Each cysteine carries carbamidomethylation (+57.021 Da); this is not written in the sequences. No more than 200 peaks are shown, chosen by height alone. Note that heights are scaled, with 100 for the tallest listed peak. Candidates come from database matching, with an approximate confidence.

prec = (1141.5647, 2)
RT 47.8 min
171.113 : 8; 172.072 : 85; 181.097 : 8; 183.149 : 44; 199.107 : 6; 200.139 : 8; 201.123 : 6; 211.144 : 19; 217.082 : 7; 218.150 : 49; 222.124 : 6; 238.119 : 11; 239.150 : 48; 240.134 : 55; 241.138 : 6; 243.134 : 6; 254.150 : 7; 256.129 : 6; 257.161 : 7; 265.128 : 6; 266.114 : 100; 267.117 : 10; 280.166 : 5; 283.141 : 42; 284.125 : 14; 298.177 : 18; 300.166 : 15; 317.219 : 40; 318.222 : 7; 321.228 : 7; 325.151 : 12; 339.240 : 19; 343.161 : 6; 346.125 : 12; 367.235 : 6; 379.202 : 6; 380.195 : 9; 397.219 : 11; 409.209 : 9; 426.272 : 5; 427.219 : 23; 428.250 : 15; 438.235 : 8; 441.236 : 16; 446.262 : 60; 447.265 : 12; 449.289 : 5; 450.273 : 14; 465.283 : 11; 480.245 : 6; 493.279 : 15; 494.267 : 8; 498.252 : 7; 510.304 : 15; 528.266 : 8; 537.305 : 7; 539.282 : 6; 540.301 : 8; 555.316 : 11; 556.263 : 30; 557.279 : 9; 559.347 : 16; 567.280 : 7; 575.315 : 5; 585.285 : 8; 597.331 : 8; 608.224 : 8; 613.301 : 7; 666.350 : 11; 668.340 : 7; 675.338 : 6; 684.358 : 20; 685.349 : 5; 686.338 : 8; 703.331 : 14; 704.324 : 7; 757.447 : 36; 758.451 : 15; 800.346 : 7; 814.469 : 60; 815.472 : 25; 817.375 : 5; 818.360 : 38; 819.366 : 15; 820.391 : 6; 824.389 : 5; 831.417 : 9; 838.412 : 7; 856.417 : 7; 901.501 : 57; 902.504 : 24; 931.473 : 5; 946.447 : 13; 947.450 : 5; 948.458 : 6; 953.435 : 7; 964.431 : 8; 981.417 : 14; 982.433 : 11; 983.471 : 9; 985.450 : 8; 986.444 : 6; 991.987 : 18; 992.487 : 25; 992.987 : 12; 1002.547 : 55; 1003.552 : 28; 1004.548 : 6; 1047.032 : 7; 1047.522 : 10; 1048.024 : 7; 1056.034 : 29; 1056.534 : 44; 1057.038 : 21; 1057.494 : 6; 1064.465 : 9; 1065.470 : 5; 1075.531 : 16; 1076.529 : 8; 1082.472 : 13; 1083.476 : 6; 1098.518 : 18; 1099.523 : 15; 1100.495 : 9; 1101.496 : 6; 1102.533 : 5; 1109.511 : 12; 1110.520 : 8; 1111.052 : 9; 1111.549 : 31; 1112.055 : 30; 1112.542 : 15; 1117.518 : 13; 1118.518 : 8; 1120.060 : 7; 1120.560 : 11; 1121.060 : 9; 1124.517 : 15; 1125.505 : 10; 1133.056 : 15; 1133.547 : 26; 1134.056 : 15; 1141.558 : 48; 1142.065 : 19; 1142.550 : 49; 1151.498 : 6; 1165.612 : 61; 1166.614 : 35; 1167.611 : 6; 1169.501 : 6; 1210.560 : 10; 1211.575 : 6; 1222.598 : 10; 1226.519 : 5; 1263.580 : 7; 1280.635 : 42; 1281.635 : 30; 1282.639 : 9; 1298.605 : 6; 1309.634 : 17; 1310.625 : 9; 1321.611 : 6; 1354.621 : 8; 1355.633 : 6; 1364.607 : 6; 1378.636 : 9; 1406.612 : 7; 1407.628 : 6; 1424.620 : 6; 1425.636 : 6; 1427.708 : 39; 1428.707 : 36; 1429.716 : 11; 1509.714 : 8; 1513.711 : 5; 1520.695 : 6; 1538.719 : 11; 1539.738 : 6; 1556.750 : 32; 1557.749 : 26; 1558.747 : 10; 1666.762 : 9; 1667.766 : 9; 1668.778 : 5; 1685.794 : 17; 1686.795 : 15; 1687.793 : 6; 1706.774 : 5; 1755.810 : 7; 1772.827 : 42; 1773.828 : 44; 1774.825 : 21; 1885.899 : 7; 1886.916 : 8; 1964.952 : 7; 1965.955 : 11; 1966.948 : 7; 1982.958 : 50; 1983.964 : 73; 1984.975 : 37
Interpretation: QK(+43.01)PISEEFDYTSGPTIEVAK
Assignment confidence: 0.70
Alternatives: (+43.01)-QKPISEEFDYTSGPTIEVAK (0.15)
Too few site-determining ions to place the modification firmly.
Measured neutral mass: 2281.115 Da
Fragment matches, taking the likeliest candidate:
* 1983.964 = y18 M+1
* 1165.612 = y11
* 446.262 = y4
* 814.469 = y8
* 901.501 = y9
* 1002.547 = y10
* 1982.958 = y18
* 218.150 = y2
* 1141.558 = prec 2+
* 1773.828 = y16 M+1
* 183.149 = internal-PI-CO
* 283.141 = b2-NH3
* 1772.827 = y16
* 1280.635 = y12
* 317.219 = y3
* 1427.708 = y13
* 1984.975 = y18 M+2
* 757.447 = y7
* 1428.707 = y13 M+1
* 1166.614 = y11 M+1
* 1556.750 = y14
* 1281.635 = y12 M+1
* 556.263 = internal-PISEE
* 1003.552 = y10 M+1
* 1557.749 = y14 M+1
* 815.472 = y8 M+1
* 992.487 = y18 2+ M+1
* 902.504 = y9 M+1
* 427.219 = internal-PISE
* 1774.825 = y16 M+2
* 211.144 = internal-PI
* 1142.065 = prec 2+ M+1
* 298.177 = internal-PIS
* 991.987 = y18 2+
* 1685.794 = y15
* 559.347 = y5
* 441.236 = internal-PTIE
* 1133.056 = prec-NH3 2+
* 510.304 = b4
* 300.166 = b2
* 1686.795 = y15 M+1
* 493.279 = b4-NH3
* 758.451 = y7 M+1
* 428.250 = y4-H2O
* 703.331 = internal-PISEEF
* 1117.518 = b9
* 447.265 = y4 M+1
* 346.125 = internal-SEE
* 992.987 = y18 2+ M+2
* 397.219 = b3
* 1429.716 = y13 M+2
* 238.119 = internal-GPT-H2O
* 1965.955 = y18-H2O M+1
* 1558.747 = y14 M+2
* 380.195 = b3-NH3
* 1282.639 = y12 M+2
* 1100.495 = b9-NH3
* 540.301 = internal-PTIEV
* 200.139 = y2-H2O
* 597.331 = b5
* 171.113 = internal-VA
* 1118.518 = b9 M+1
* 1886.916 = y17 M+1
* 181.097 = internal-PT-H2O
* 1966.948 = y18-H2O M+2
* 1755.810 = y16-NH3
* 1885.899 = y17
* 1964.952 = y18-H2O
* 217.082 = internal-SE
* 318.222 = y3 M+1
* 1687.793 = y15 M+2
* 1167.611 = y11 M+2
* 343.161 = internal-TSGP
* 243.134 = internal-IE
* 199.107 = internal-PT
* 256.129 = internal-GPT
* 1364.607 = b11-NH3
* 1101.496 = b9-NH3 M+1
* 1004.548 = y10 M+2
* 201.123 = y2-NH3
* 280.166 = internal-PIS-H2O

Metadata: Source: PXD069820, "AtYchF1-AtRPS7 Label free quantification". Taxonomy: Arabidopsis thaliana. The protease used was trypsin. The measurements used Orbitrap Fusion Lumos as the mass spectrometer and HCD for fragmentation.